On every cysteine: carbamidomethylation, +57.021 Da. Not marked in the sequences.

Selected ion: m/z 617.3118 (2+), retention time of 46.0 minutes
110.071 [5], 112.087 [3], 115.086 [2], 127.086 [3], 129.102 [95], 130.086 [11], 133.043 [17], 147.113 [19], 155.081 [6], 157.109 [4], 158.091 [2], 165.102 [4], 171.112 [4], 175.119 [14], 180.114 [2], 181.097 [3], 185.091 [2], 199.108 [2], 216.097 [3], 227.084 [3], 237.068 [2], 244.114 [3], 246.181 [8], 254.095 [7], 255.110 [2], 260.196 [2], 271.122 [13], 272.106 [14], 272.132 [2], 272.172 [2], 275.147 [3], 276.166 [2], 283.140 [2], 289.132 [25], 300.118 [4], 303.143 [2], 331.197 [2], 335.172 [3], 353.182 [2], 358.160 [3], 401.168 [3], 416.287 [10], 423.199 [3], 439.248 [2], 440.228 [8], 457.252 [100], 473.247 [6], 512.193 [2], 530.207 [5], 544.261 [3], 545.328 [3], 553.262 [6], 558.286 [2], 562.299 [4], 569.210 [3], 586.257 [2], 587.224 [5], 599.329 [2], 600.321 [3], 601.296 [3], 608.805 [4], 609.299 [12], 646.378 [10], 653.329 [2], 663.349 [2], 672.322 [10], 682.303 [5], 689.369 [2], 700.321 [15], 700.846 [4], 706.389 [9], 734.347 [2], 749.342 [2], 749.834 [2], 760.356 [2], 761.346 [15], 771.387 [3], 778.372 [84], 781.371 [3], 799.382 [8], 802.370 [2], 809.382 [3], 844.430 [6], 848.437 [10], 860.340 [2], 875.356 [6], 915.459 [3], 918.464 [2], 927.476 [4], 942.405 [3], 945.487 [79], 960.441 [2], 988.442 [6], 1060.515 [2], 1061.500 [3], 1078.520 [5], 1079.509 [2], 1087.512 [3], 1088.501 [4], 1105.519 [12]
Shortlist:
- KCPSDTEGLVK (confident, 99%)
Modified residues: only the fixed ones
Calculated monoisotopic mass: 1232.6071 Da
Precursor mass error: +1.6 ppm
Share of listed intensity explained: 45%
Taxon: Mus musculus
Order not fixed by the main ion series: S4-D5
Interpreted peaks:
129.10,y1-H2O
130.09,y1-NH3
133.04,immonium C(cam)
147.11,y1
246.18,y2
271.12,b2-H2O
272.11,b2-NH3
289.13,b2
300.12,internal PSD
401.17,internal PSDT
416.29,y4
473.25,y9^2
530.21,internal PSDTE
544.26,b10^2
545.33,y5
553.26,y10^2
646.38,y6
848.44,y8
875.36,b8
927.48,y9-H2O
945.49,y9
960.44,a9
988.44,b9
1087.51,b10
1088.50,y10-NH3
1105.52,y10

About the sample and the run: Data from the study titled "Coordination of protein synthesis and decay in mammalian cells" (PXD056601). Sample: Mus musculus. Digestion of the proteins employed trypsin. How were the spectra acquired? On Orbitrap Exploris 480, using HCD.